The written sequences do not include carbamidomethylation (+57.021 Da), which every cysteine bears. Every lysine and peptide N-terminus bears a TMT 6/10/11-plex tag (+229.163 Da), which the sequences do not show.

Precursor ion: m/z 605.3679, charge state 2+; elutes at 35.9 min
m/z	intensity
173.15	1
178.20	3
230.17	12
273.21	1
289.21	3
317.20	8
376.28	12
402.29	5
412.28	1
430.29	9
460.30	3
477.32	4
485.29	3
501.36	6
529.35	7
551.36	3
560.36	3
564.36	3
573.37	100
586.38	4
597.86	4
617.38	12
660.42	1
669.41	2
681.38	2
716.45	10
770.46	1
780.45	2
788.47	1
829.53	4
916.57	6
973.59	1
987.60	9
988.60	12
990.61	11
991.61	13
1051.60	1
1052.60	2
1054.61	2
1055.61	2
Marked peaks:
- 376.28: y1 +K
- 477.32: y2 +T
- 681.38: y4 +GM(+15.99)
- 780.45: y5 +V
- 317.20: b1 +S
- 430.29: b2 +I
- 529.35: b3 +V
- 586.38: b4 +G
- 460.30: y2-NH3
- 560.36: y3-CH4SO
- 617.38: y4-CH4SO
- 716.45: y5-CH4SO
- 829.53: y6-CH4SO
- 412.28: b2-H2O
- 669.41: b5-CH4SO
- 770.46: b6-CH4SO
- 289.21: a1
- 402.29: a2
- 501.36: a3
- 573.37: prec-CH4SO(2+)
- 230.17: intact tag
Best candidate: SIVGM(+15.99)TK (0.99)
Molecular formula: C47[13C]8H98N10[15N]2O15S | Precursor mass error: +0.7 ppm | Bond coverage: 6 of 6 | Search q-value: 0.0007 | Protein match: Sorting nexin-2 (Snx2, Q9CWK8) | Observed mass: 1208.721 Da

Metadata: Taxon: Mus musculus. Recorded for this sample: run type: fraction series; material: liver; genotype: Hlcs floxed; time: 24 h fasted; tmt mix: eGFP-injected control and iCre-injected Hlcs liver knockout; fraction: 9. The peptides result from digestion with trypsin. Setup: Orbitrap Fusion Lumos, HCD.